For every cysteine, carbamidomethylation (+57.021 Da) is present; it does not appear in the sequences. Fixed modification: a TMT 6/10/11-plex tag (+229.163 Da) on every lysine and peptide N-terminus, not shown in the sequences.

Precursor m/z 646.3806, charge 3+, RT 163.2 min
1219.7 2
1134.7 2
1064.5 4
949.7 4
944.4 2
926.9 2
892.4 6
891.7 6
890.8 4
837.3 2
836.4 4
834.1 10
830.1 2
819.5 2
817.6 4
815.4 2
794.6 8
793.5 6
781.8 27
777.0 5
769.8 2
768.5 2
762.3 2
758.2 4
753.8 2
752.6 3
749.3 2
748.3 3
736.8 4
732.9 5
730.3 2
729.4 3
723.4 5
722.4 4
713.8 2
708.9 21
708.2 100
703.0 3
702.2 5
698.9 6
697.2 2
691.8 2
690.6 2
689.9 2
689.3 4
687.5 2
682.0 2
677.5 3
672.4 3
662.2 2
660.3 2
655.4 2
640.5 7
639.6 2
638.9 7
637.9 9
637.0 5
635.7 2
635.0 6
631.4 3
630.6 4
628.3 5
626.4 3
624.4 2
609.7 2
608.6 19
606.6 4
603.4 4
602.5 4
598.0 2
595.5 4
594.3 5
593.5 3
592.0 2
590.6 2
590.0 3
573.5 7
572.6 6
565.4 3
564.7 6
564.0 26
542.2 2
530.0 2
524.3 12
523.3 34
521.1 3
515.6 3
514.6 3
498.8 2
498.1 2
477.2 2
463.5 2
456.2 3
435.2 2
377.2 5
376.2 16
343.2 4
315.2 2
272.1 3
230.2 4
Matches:
1) MAQAVTLTVAQAFK (prob. 90%)
Chemical formula: C82[13C]8H151N19[15N]2O23S
Matched intensity: 46%
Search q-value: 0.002
Protein match: Low density lipoprotein receptor adapter protein 1 (LDLRAP1, Q5SW96)
Position in protein: 153-166
Protein's organism: Homo sapiens
Measured neutral mass: 1936.120 Da
Order taken from the database: M1-T8
Explained peaks: {"708.2": "b12++", "523.3": "y2", "781.8": "b13++", "564.0": "b9-H2O++", "608.6": "b10++", "376.2": "y1", "524.3": "y2 isotope", "892.4": "y6", "793.5": "y5", "377.2": "y1 isotope", "594.3": "y3", "722.4": "y4", "672.4": "b11++"}

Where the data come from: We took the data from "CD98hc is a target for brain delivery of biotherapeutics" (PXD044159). The analysed material came from Homo sapiens. Brain capillaries lysed in DDM buffer, sonicated, reduced/alkylated, TCA-precipitated, LysC/trypsin digested, TMT 10-plex labelled, pooled, high-pH reversed-phase fractionated into 8 fractions; LC-MS2/MS3 on Orbitrap Fusion. For digestion, trypsin was used. Instrument used: Orbitrap Fusion. Fragmentation used: CID. The fragment scans are low resolution (about ±0.5 m/z).